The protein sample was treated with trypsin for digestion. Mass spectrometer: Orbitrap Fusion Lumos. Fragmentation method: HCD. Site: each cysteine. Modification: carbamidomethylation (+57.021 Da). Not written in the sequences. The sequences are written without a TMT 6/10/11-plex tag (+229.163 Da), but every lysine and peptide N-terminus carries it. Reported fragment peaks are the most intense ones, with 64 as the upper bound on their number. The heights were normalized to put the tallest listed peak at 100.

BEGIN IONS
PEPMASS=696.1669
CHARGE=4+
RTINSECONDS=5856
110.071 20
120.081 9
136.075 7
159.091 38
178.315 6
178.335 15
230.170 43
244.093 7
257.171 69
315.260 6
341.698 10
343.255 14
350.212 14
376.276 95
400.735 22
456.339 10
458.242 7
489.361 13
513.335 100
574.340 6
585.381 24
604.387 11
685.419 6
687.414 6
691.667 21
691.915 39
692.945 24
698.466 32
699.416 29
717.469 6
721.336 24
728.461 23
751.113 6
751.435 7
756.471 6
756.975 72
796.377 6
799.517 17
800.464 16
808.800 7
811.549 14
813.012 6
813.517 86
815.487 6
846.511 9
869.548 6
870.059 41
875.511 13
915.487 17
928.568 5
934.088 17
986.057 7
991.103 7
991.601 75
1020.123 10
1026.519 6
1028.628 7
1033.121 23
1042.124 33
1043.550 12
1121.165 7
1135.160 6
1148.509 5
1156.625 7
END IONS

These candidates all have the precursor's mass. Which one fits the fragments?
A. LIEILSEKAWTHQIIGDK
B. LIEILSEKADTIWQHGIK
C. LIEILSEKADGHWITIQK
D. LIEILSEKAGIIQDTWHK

D
Matched b and y ions stand at 9 for A, 10 for B, 9 for C and 25 for D.

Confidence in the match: 99%
What each peak is: imm(H) 110.071, imm(W) 159.091, tag ion 230.170, int(QD) 244.093, y2 2+ 257.171, a1 315.260, y3-NH3 2+ 341.698, b1 343.255, y3 2+ 350.212, y1 376.276, y4 2+ 400.735, b2 456.339, y2 513.335, int(SEK) 574.340, b3 585.381, p-H2O 4+ 691.667, p-NH3 4+ 691.915, b8 2+ 692.945, b4 698.466, y3 699.416, b9 2+ 728.461, b10 2+ 756.975, y4 800.464, b5 811.549, b11 2+ 813.517, b12 2+ 870.059, y5 915.487, b13 2+ 934.088, y13 2+ 986.057, b14 2+ 991.601, y6-NH3 1026.519, b15-H2O 2+ 1033.121, b15 2+ 1042.124, y6 1043.550, b16 2+ 1135.160, y7 1156.625